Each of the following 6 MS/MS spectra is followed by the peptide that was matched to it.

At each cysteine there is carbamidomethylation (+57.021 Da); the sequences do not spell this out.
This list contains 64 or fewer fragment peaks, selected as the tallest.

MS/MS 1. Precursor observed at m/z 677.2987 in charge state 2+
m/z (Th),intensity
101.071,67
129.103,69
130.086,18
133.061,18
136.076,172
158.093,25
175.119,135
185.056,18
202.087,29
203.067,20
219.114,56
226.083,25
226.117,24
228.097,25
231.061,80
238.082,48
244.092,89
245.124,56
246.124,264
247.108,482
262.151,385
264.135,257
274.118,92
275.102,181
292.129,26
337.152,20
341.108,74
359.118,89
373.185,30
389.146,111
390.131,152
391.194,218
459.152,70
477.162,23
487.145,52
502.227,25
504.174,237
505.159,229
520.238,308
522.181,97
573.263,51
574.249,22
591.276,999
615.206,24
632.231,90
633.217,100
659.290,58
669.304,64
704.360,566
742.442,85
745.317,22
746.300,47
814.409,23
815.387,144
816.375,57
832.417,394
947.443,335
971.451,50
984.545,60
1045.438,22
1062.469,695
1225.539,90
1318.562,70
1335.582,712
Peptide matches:
1. QYDDQLAEESR	99%
Fragment assignments: 101.071 is a1, 136.076 is imm. Y, 158.093 is y1-NH3, 175.119 is y1, 203.067 is internal DD-CO, 231.061 is internal DD, 244.092 is internal DQ, 245.124 is y2-NH3, 262.151 is y2, 264.135 is a2, 274.118 is b2-H2O, 275.102 is b2-NH3, 292.129 is b2, 359.118 is internal DDQ, 373.185 is y3-H2O, 389.146 is b3-H2O, 390.131 is b3-NH3, 391.194 is y3, 502.227 is y4-H2O, 504.174 is b4-H2O, 505.159 is b4-NH3, 520.238 is y4, 522.181 is b4, 573.263 is y5-H2O, 574.249 is y5-NH3, 591.276 is y5, 632.231 is b5-H2O, 633.217 is b5-NH3, 704.360 is y6, 745.317 is b6-H2O, 746.300 is b6-NH3, 814.409 is y7-H2O, 815.387 is y7-NH3, 832.417 is y7, 947.443 is y8, 1045.438 is y9-NH3, 1062.469 is y9, 1225.539 is y10

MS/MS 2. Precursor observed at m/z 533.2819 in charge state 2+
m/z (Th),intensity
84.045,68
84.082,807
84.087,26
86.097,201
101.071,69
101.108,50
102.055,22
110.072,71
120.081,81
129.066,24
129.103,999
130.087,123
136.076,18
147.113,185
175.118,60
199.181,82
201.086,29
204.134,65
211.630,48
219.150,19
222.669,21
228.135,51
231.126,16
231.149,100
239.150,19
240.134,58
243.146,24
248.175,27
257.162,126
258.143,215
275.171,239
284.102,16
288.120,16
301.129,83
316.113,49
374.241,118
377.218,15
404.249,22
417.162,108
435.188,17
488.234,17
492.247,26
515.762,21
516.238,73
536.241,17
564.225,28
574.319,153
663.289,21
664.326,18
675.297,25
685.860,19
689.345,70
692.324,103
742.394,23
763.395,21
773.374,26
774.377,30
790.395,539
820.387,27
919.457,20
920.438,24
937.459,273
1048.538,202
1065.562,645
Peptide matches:
1. KFTDAEVQK	99%
Fragment assignments: 84.045 is imm. E-H2O, 84.082 is imm. K-NH3, 101.071 is imm. Q, 101.108 is a1, 102.055 is imm. E, 120.081 is imm. F, 129.103 is y1-H2O, 130.087 is y1-NH3, 147.113 is y1, 248.175 is a2, 257.162 is y2-H2O, 258.143 is y2-NH3, 275.171 is y2, 288.120 is internal TDA, 316.113 is internal DAE, 374.241 is y3, 377.218 is b3, 417.162 is internal TDAE, 435.188 is internal FTDA, 492.247 is b4, 574.319 is y5, 664.326 is a6, 675.297 is b6-NH3, 689.345 is y6, 692.324 is b6, 773.374 is b7-H2O, 774.377 is b7-NH3, 790.395 is y7, 919.457 is b8, 920.438 is y8-NH3, 937.459 is y8, 1065.562 is precursor

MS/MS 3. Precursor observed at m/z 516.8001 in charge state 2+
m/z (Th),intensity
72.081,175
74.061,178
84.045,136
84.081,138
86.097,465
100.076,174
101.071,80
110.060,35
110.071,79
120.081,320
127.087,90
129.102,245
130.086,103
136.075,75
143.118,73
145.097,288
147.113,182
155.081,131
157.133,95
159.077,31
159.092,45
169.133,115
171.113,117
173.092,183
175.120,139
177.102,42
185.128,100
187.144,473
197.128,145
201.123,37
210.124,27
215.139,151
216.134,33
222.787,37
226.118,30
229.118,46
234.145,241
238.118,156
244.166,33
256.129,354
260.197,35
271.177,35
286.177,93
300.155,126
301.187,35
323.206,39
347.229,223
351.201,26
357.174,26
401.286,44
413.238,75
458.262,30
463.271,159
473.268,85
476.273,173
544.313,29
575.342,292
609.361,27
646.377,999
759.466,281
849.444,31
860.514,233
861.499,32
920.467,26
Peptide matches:
1. ATTIAVELSK	99%
Fragment assignments: 72.081 is imm. V, 74.061 is imm. T, 84.045 is imm. E-H2O, 84.081 is imm. K-NH3, 86.097 is imm. L/I, 129.102 is y1-H2O, 130.086 is y1-NH3, 143.118 is internal AV-CO, 145.097 is a2, 147.113 is y1, 155.081 is b2-H2O, 157.133 is internal IA-CO, 171.113 is internal AV, 173.092 is b2, 185.128 is internal IA, 187.144 is internal TI-CO, 197.128 is internal TI-H2O, 201.123 is internal LS, 215.139 is internal TI, 216.134 is y2-H2O, 229.118 is internal VE, 234.145 is y2, 256.129 is b3-H2O, 286.177 is internal TIA, 300.155 is internal AVE, 347.229 is y3, 413.238 is internal IAVE, 458.262 is b5, 476.273 is y4, 575.342 is y5, 646.377 is y6, 759.466 is y7, 860.514 is y8

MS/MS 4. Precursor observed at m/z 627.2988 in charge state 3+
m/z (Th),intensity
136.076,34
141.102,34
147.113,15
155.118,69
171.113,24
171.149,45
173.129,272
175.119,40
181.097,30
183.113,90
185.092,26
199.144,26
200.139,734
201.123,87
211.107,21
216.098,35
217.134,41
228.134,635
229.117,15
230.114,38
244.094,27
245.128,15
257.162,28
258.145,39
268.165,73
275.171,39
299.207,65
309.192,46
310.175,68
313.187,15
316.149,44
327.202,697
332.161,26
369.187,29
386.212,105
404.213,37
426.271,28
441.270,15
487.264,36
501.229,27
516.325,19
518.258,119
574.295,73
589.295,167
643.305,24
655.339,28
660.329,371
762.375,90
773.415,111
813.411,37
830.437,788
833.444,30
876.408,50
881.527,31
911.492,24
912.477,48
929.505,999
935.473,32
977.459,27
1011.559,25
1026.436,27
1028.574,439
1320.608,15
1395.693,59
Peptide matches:
1. SIDPFSQQTNTSSTPNR	90%
Fragment assignments: 173.129 is a2, 175.119 is y1, 183.113 is b2-H2O, 201.123 is b2, 316.149 is b3, 369.187 is y3-NH3, 386.212 is y3, 487.264 is y4, 574.295 is y5, 643.305 is y6-H2O, 762.375 is y7, 876.408 is y8, 977.459 is y9, 1320.608 is y12

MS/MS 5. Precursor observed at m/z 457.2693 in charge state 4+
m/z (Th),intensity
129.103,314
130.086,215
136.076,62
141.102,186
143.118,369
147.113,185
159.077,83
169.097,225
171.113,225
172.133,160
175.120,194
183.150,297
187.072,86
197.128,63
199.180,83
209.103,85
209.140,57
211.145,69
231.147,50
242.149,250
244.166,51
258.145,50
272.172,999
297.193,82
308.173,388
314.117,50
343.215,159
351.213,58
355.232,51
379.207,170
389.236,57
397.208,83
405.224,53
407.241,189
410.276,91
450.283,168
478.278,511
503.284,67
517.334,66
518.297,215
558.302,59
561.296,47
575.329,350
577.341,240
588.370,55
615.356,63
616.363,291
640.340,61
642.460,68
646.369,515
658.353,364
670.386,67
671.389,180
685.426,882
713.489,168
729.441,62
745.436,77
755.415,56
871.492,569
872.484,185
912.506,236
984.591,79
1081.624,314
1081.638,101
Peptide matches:
1. VAVAHVPAPIGEPAKLEK	99%
Fragment assignments: 129.103 is y1-H2O, 130.086 is y1-NH3, 141.102 is internal PA-CO, 143.118 is a2, 147.113 is y1, 159.077 is internal GE-CO, 169.097 is internal PA, 171.113 is b2, 183.150 is internal PI-CO, 187.072 is internal GE, 197.128 is internal VP, 209.103 is internal AH, 211.145 is internal PI, 242.149 is internal AVA, 258.145 is y2-H2O, 297.193 is internal PAK, 308.173 is internal VAH, 343.215 is y6++, 379.207 is internal AVAH, 389.236 is y3, 397.208 is internal PIGE, 405.224 is internal AHVP, 407.241 is internal VAHV, 410.276 is internal PAKL, 450.283 is a5, 478.278 is b5, 517.334 is y4, 577.341 is b6, 588.370 is y5, 616.363 is y12-H2O++, 646.369 is b14-H2O++, 685.426 is y6, 745.436 is b8, 871.492 is y8, 1081.624 is y10

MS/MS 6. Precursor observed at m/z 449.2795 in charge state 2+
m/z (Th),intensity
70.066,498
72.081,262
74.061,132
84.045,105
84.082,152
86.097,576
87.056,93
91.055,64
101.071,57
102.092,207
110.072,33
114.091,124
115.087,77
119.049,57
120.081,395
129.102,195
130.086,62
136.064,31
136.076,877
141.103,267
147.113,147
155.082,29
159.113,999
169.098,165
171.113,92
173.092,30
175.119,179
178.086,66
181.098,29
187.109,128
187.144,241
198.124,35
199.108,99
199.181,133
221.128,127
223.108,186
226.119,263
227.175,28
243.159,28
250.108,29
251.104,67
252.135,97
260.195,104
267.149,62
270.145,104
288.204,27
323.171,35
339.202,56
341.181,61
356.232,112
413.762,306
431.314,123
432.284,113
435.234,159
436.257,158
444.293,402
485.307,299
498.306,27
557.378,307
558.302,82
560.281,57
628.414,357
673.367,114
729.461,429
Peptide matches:
1. APTAIGVLR	99%
Fragment assignments: 70.066 is imm. P, 72.081 is imm. V, 74.061 is imm. T, 86.097 is imm. L/I, 141.103 is a2, 169.098 is b2, 175.119 is y1, 252.135 is b3-H2O, 270.145 is b3, 288.204 is y2, 323.171 is b4-H2O, 341.181 is b4, 356.232 is y7-H2O++, 413.762 is y8++, 436.257 is b5-H2O, 444.293 is y4, 557.378 is y5, 628.414 is y6, 729.461 is y7

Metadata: Sampled organism(s): Verticillium dahliae JR2. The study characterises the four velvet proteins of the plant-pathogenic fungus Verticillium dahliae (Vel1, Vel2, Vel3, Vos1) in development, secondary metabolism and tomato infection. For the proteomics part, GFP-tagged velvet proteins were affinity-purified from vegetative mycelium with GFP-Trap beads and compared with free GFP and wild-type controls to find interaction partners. Mycelium grown 72 h in potato dextrose medium; lysate GFP-Trap pull-down, glycine elution, chloroform-methanol precipitation, RapiGest, trypsin digestion, StageTip cleanup; nanoLC on PepMap C18 50 cm column, Q Exactive HF, HCD, label-free quantification. Protease used: trypsin. The data come from Q Exactive HF. These are deconvoluted peaks, so an ion of higher charge, the precursor included, can appear at its 1+ m/z.